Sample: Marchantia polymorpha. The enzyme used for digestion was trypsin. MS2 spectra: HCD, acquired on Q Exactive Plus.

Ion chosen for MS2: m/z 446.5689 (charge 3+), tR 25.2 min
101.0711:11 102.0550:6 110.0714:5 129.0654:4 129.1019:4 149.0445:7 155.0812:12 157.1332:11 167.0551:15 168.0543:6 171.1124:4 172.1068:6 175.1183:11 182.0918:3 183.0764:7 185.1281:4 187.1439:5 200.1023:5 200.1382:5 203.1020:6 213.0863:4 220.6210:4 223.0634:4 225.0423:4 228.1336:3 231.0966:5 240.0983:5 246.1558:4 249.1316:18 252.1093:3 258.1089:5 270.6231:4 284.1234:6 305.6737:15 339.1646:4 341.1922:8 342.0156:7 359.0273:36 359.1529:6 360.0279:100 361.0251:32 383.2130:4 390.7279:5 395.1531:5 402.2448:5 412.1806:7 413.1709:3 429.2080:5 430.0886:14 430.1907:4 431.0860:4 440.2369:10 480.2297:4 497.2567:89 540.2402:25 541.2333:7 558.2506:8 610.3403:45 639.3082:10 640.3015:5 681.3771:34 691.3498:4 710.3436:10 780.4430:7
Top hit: QATEQVAIGGHAR
Posterior probability: 0.99
PTMs: none | Calculated mass: 1336.6848 Da | Matched intensity: 59%
Peak annotations:
ion	m/z
a(1)	101.07
immonium E	102.06
immonium H	110.07
AI-CO internal	157.13
VA internal	171.11
a(2)	172.11
y(1)	175.12
b(2)-H2O	182.09
b(2)-NH3	183.08
AI internal	185.13
b(2)	200.10
QV-CO internal	200.14
TE-CO internal	203.10
TE-H2O internal	213.09
y(4)(2+)	220.62
QV internal	228.13
TE internal	231.10
EQ-H2O internal	240.10
y(2)	246.16
y(5)(2+)	249.13
GGH internal	252.11
EQ internal	258.11
b(3)-NH3	284.12
y(6)(2+)	305.67
y(7)(2+)	341.19
TEQ internal	359.15
y(3)	383.21
y(8)(2+)	390.73
b(4)-H2O	412.18
b(4)	430.19
y(4)	440.24
y(5)-NH3	480.23
y(5)	497.26
b(5)-H2O	540.24
b(5)	558.25
y(6)	610.34
b(6)-H2O	639.31
y(7)	681.38
b(7)-H2O	710.34
y(8)	780.44